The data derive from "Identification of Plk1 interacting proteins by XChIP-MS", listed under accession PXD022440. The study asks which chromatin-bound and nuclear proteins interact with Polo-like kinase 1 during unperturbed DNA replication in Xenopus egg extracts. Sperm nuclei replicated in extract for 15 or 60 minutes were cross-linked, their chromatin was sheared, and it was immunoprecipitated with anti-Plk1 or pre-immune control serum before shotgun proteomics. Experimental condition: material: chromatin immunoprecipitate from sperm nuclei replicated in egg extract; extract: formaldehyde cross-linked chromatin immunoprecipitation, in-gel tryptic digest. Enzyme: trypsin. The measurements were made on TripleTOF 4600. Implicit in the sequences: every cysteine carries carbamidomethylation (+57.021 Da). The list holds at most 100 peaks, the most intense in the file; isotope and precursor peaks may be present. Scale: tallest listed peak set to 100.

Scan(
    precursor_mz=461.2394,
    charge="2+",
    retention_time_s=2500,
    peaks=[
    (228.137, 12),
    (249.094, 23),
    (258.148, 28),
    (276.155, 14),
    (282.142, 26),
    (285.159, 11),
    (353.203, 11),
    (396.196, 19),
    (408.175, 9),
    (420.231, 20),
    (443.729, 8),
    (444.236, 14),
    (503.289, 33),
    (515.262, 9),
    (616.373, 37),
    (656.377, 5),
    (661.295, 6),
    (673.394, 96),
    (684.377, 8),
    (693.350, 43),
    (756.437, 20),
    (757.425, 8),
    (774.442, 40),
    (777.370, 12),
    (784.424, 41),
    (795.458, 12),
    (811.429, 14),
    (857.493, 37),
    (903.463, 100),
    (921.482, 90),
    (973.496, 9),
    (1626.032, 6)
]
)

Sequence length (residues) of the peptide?
Its length is 8 residues.

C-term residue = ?
Lysine, i.e. K.

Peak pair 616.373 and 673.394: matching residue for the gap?
The interval measures 57.021 and matches glycine (G), residue mass 57.021.

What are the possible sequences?
1. M[Oxidation]TGLNLEK - 0.99

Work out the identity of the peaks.
249.094 b2, 258.148 y2-H2O, 276.155 y2, 285.159 int GLN, 503.289 y4, 616.373 y5, 656.377 y6-NH3, 673.394 y6, 756.437 y7-H2O, 757.425 y7-NH3, 774.442 y7, 921.482 p

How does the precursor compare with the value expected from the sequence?
theoretical_mz=461.2391; error=+0.6 ppm.